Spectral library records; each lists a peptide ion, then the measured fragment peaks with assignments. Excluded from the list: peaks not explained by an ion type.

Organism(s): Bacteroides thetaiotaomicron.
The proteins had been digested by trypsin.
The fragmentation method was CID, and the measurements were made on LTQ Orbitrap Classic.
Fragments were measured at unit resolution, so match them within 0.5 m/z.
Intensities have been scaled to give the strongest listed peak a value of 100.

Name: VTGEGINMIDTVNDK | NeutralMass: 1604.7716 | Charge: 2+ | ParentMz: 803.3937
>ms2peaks
{376.3, 23} y3
{387.2, 6} b4
{475.3, 10} y4
{529.3, 7} a6
{539.3, 18} b6-H2O
{557.3, 19} b6
{576.3, 40} y5
{653.4, 5} b7-H2O
{654.4, 5} b7-NH3
{671.4, 10} b7
{672.3, 3} b7 isotope
{673.4, 4} y6-H2O
{691.4, 69} y6
{692.4, 5} y6 isotope
{703.4, 39} y13²⁺
{754.0, 17} y14²⁺
{784.4, 18} b8-H2O
{785.4, 26} b8-NH3
{794.3, 35} precursor-H2O²⁺
{897.5, 13} b9-H2O
{915.4, 26} b9
{916.5, 4} b9 isotope
{935.5, 27} y8
{936.6, 3} y8 isotope
{1030.5, 21} b10
{1049.5, 100} y9
{1050.5, 14} y9 isotope
{1113.5, 4} b11-H2O
{1131.7, 6} b11
{1162.6, 10} y10
{1212.5, 10} b12-H2O
{1213.5, 5} b12-H2O isotope
{1219.6, 34} y11
{1220.5, 8} y11 isotope
{1230.5, 16} b12
{1231.6, 3} b12 isotope
{1344.6, 6} b13
{1405.7, 9} y13
{1459.5, 5} b14
$$$$
Posterior probability: 99%

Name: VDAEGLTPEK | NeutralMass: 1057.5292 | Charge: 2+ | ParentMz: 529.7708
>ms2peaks
{187.2, 7} a2
{215.1, 19} b2
{286.1, 9} b3
{294.3, 5} y5²⁺
{356.3, 9} y3-NH3
{373.3, 100} y3
{374.3, 10} y3 isotope
{415.2, 23} b4
{422.8, 11} y8²⁺
{456.2, 4} y4-H2O
{474.3, 93} y4
{520.8, 80} precursor-H2O²⁺
{557.4, 5} a6
{567.3, 14} b6-H2O
{585.3, 41} b6
{587.5, 15} y5
{644.4, 77} y6
{668.3, 28} b7-H2O
{686.4, 33} b7
{773.5, 26} y7
{844.5, 69} y8
{845.4, 5} y8 isotope
{959.5, 10} y9
$$$$
Posterior probability: 99%

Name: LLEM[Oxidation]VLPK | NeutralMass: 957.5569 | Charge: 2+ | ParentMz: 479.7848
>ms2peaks
{147.1, 6} y1
{199.2, 13} a2
{226.3, 7} y2-H2O
{227.2, 16} b2
{244.2, 38} y2
{356.4, 5} b3
{357.4, 12} y3
{456.3, 4} y4
{584.5, 4} b5-H2O
{602.5, 12} b5
{715.5, 43} b6
{732.5, 100} y6
{812.5, 12} b7
{813.5, 6} b7 isotope
{845.6, 6} y7
$$$$
Posterior probability: 99%

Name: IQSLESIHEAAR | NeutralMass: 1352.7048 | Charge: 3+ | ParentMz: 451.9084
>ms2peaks
{225.2, 4} b2-NH3
{242.2, 9} b2
{392.3, 2} y7²⁺
{513.4, 10} y9²⁺
{548.0, 10} y10-H2O²⁺
{556.9, 100} y10²⁺
{621.1, 10} y11²⁺
$$$$
Posterior probability: 99%